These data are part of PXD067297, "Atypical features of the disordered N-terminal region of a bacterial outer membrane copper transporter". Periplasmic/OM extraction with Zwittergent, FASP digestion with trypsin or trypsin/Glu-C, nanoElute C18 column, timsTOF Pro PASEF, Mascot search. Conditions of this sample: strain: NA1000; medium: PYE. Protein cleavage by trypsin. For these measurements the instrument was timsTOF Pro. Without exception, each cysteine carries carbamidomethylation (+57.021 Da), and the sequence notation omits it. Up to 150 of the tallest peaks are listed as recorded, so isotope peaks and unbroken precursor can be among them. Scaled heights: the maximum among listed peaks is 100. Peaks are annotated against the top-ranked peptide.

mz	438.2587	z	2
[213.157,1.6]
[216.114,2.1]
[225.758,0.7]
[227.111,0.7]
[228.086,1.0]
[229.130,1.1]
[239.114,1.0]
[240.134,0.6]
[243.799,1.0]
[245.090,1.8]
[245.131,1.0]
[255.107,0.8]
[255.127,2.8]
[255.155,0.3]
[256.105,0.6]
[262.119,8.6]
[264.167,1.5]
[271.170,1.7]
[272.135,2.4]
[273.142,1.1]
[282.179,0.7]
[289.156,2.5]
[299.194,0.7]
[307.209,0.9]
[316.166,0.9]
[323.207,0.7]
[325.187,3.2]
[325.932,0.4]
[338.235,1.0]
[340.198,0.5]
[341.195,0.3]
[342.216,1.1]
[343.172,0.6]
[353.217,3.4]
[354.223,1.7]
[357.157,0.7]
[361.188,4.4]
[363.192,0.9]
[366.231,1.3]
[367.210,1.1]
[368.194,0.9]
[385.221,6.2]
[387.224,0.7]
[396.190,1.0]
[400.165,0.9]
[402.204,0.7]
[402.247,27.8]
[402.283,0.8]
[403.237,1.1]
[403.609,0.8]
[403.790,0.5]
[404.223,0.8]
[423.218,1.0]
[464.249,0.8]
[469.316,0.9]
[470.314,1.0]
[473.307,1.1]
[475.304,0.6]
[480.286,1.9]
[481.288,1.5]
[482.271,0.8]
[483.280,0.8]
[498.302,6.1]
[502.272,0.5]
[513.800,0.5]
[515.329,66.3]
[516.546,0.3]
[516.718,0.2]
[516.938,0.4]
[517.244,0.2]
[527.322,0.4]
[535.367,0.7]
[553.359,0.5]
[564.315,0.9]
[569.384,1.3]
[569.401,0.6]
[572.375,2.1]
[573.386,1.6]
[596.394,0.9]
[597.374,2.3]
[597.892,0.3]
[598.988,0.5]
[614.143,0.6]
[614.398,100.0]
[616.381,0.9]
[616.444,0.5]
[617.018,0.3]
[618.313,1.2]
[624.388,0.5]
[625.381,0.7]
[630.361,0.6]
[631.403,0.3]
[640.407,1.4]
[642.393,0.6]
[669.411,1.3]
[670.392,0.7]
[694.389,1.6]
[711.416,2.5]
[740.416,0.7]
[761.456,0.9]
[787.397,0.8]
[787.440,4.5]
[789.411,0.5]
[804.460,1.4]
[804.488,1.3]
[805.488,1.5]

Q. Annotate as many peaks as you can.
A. y5 at 614.398; y4 at 515.329; y3 at 402.247; b2 at 262.119; y3-NH3 at 385.221; y4-NH3 at 498.302; y6-NH3 at 787.440; b3 at 361.188; y2 at 289.156; y2-NH3 at 272.135; y5-NH3 at 597.374; internal VL at 213.157; y6 at 804.460; internal W[Trp->Kynurenin]VL at 403.237; y5-NH3^2+ at 299.194; b3-H2O at 343.172

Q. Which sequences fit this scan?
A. AW[Trp->Kynurenin]VLLNR
Confidence in the match: 90%

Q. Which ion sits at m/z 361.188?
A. At m/z 361.188: b3, corresponding to the first 3 residues (AWV), charge 1+.